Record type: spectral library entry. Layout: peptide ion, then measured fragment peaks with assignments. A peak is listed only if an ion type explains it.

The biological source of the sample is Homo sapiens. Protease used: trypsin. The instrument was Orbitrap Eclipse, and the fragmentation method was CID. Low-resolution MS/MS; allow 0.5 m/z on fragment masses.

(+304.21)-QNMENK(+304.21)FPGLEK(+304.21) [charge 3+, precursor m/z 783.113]
451.4 (45) = y1 / 452.4 (8) = y1+i / 580.5 (9) = y2 / 677.5 (24) = b6^2 / 693.6 (8) = y3 / 713.9 (10) = y7^2 / 750.4 (9) = y4 / 751.1 (100) = b7^2 /
847.6 (69) = y5 / 884.6 (10) = b10^2 / 949.2 (15) = b11^2 or y11-18^2 / 958.1 (15) = y11^2 / 994.7 (13) = y6
Estimated probability: 0.99

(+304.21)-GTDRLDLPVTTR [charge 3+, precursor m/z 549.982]
367.8 (9) = b4^2 / 476.4 (4) = y4 / 481.8 (100) = b6^2 / 535.7 (54) = y9^2 / 538.2 (25) = b7^2 / 573.4 (20) = y5 / 578.3 (20) = b3 / 636.5 (15) = b9^2 /
677.8 (9) = b10-18^2 / 686.5 (67) = y6 / 687.5 (4) = y6+i / 717.4 (7) = b4-17 / 737.4 (12) = b11^2 / 801.5 (5) = y7 / 914.6 (5) = y8 / 945.6 (9) = b6-17
Estimated probability: 0.99